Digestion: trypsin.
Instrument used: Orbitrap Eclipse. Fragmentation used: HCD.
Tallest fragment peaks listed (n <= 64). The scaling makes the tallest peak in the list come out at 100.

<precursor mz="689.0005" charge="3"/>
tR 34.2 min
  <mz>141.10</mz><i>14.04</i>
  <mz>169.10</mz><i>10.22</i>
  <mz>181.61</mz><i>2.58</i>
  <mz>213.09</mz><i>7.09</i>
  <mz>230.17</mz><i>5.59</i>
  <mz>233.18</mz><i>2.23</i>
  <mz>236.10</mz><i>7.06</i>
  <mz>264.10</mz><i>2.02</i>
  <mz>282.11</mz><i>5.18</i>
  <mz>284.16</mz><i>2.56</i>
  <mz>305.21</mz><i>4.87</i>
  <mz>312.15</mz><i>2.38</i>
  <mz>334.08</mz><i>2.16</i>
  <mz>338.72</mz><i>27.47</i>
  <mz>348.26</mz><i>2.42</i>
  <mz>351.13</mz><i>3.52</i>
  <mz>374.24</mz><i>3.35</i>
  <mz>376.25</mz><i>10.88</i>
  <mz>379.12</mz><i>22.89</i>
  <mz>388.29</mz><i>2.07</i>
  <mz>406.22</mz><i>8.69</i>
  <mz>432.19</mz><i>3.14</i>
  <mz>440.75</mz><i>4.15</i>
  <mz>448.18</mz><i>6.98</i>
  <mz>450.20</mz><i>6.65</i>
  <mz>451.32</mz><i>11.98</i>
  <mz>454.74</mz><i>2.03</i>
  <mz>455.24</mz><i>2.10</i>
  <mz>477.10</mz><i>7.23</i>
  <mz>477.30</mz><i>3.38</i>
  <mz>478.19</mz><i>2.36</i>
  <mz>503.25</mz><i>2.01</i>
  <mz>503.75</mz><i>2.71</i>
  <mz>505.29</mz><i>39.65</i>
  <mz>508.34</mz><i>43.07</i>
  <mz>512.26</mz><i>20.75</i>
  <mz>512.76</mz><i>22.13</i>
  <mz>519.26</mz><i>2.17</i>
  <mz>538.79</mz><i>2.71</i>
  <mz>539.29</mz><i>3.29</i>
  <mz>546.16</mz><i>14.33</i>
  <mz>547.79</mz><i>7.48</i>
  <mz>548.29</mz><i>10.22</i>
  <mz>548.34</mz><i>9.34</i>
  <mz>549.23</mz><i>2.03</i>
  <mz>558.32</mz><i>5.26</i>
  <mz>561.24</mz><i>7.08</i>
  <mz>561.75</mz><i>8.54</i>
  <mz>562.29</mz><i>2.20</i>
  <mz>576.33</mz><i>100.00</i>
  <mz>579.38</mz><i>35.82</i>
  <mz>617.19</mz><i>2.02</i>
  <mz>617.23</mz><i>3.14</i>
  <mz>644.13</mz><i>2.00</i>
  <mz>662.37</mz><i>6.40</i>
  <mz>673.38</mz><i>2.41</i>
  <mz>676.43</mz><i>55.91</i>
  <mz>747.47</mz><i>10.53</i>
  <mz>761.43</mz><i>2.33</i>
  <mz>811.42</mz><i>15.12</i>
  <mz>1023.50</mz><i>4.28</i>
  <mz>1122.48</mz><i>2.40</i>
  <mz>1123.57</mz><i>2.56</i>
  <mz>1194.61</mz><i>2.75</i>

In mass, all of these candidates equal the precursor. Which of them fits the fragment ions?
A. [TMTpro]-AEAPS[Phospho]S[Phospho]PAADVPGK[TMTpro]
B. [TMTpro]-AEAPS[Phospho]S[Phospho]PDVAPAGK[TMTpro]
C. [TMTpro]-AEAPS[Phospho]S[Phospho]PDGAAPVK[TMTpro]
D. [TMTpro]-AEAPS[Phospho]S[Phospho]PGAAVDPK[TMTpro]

Which one? B, [TMTpro]-AEAPS[Phospho]S[Phospho]PDVAPAGK[TMTpro]. Matched b and y ion counts: 6 for A, 11 for B, 5 for C and 5 for D.

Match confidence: confident, 99%
Peaks accounted for:
mz,ion
141.10,int. AP-28
169.10,int. AP
213.09,int. PD
305.21,intact tag
312.15,int. PDV
338.72,y4^2
348.26,a1
374.24,y5^2
376.25,b1
451.32,y1
477.30,a2
505.29,b2
508.34,y2
548.34,a3
558.32,b3-18
576.33,b3
579.38,y3
644.13,int. PS[Phospho]S[Phospho]PD
673.38,b4
676.43,y4
747.47,y5